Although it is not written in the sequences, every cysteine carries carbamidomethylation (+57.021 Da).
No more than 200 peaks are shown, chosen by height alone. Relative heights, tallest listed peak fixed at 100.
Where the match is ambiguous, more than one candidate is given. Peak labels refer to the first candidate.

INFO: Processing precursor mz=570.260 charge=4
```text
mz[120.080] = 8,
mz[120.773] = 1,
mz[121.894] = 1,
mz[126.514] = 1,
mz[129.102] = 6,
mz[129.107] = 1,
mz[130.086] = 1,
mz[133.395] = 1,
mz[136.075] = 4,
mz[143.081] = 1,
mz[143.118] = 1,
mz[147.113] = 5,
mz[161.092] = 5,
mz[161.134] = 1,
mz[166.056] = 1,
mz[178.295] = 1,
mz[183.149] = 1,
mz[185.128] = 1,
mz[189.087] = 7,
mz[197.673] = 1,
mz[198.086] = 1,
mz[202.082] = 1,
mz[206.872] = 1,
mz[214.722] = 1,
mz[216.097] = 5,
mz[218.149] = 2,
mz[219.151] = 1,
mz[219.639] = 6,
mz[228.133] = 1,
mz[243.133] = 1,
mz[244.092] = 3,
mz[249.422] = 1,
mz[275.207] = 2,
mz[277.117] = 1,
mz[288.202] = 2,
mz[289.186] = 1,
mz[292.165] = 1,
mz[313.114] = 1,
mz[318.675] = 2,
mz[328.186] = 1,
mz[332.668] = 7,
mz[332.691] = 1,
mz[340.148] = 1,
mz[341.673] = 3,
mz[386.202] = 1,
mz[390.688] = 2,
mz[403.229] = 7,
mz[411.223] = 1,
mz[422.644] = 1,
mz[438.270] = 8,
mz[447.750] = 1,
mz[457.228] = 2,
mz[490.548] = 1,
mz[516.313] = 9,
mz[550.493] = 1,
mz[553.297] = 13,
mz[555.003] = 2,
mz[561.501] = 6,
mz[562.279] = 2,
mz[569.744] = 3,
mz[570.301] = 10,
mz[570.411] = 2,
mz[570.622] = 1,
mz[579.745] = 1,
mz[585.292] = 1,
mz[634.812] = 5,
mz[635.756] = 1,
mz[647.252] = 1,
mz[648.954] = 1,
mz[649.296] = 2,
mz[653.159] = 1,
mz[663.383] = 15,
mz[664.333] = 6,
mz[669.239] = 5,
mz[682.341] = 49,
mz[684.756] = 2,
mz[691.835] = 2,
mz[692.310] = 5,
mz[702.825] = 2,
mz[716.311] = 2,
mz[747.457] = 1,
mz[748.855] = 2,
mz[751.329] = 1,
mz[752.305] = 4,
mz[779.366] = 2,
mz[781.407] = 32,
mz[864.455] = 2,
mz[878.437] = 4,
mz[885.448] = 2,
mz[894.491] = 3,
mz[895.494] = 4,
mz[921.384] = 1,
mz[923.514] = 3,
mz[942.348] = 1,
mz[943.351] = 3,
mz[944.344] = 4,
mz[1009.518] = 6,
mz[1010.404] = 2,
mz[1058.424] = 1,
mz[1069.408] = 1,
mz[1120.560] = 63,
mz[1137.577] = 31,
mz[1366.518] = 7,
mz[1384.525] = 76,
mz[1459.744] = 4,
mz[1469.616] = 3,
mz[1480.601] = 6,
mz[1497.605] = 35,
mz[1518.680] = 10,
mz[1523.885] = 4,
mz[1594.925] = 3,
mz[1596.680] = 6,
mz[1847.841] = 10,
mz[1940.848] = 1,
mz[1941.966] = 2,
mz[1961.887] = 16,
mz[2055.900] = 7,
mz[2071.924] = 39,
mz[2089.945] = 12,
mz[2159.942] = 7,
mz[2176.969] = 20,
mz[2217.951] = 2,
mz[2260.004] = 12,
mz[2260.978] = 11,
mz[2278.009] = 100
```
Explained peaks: 147.113 = y1 | 275.207 = y2 | 438.270 = y3 | 219.639 = y3 2+ | 553.297 = y4 | 682.341 = y5 | 341.673 = y5 2+ | 781.407 = y6 | 894.491 = y7 | 447.750 = y7 2+ | 1009.518 = y8 | 1137.577 = y9 | 634.812 = y10 2+ | 691.835 = y11 2+ | 748.855 = y12 2+ | 1847.841 = y15 | 1961.887 = y16 | 2089.945 = y17 | 2176.969 = y18 | 189.087 = b2 | 669.239 = b6 | 1010.404 = b9 | 1384.525 = b12 | 1596.680 = b14 | 129.102 = y1-H2O | 130.086 = y1-NH3 | 664.333 = y5-H2O | 332.668 = y5-H2O 2+ | 1120.560 = y9-NH3 | 2071.924 = y17-H2O | 2159.942 = y18-NH3 | 1366.518 = b12-H2O | 1480.601 = b13-NH3 | 161.092 = a2 | 2278.009 = p | 198.086 = int(SQ-H2O) | 202.082 = int(NS) | 216.097 = int(SQ) | 228.133 = int(LN) | 244.092 = int(QD) | 292.165 = int(YK) | 328.186 = int(DLV) | 457.228 = int(DLVE) | 136.075 = immonium Y | 895.494 = y7 M+1
Possible sequences:
1. TSQNSELNNMQDLVEDYKK + a sodium ion in place of a proton (+21.982 Da) (site open) | 90%
Taxon: Homo sapiens; Observed mass: 2277.011 Da

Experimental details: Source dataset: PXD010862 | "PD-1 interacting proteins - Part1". Derived from Mus musculus. The study identifies proteins interacting with the coinhibitory receptor PD-1 in primary mouse CD4+ effector T cells by affinity purification of endogenously Twin-Strep-tagged PD-1 followed by mass spectrometry. Cells from PD-1-OST knock-in mice and from wild-type control mice were left unstimulated or treated with pervanadate for 2, 5 or 15 min, in three independent biological replicates. Protein digestion was performed with trypsin. Instrument used: Orbitrap Fusion Lumos. Fragment peaks have been charge-reduced to 1+ wherever their charge could be determined.